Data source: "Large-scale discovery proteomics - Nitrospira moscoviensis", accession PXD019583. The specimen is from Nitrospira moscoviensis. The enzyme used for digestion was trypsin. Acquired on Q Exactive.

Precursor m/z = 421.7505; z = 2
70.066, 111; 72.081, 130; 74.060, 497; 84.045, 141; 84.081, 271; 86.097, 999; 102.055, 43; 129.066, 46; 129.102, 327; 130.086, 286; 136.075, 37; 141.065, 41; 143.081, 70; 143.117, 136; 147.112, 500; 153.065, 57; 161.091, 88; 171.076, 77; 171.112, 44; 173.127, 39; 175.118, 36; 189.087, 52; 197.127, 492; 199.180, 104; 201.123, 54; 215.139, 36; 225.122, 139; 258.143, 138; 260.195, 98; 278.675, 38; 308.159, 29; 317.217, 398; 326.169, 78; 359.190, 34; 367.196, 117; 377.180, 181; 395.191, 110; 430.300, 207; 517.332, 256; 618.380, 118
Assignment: EKILDPK
ID confidence: 75%
Fragment annotation:
mz,ion
70.066,Imm-P
84.045,Imm-E-H2O
84.081,Imm-K-NH3
86.097,Imm-L/I
102.055,a1
129.102,y1-H2O
130.086,y1-NH3
147.112,y1
258.143,b2
326.169,LDP internal
359.190,y3